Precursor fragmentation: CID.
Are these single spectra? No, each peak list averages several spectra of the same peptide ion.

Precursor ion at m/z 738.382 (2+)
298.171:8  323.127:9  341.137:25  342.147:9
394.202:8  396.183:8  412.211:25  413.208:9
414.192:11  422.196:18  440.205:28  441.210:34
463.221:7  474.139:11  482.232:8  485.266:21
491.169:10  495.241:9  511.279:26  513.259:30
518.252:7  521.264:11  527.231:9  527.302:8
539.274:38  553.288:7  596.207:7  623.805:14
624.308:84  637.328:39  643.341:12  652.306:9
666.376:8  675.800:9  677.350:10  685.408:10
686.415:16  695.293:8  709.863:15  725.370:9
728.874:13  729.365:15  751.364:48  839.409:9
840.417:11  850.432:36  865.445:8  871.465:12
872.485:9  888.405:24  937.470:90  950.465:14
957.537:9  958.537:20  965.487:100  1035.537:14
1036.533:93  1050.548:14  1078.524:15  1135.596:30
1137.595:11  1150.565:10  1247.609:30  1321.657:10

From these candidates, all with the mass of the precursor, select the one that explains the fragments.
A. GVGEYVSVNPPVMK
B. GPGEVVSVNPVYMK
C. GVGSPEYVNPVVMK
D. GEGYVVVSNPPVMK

Candidate B, GPGEVVSVNPVYMK. Count of matched b and y ions: 2 for A, 15 for B, 3 for C and 2 for D.

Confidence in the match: secure
Explained peaks: b4-18 = 323.127 | b4 = 341.137 | b4 13C = 342.147 | a5 = 412.211 | a5 13C = 413.208 | b5-18 = 422.196 | b5 = 440.205 | y3 = 441.210 | a6 = 511.279 | b6-18 = 521.264 | b6 = 539.274 | y11-17^2 = 624.308 | y5 = 637.328 | y13^2 = 709.863 | b8 = 725.370 | parent-18^2 = 729.365 | y6 = 751.364 | b9 = 839.409 | y7 = 850.432 | y8 = 937.470 | b11 = 1035.537 | y9 = 1036.533 | y10 = 1135.596 | y11-17 = 1247.609 | y12 = 1321.657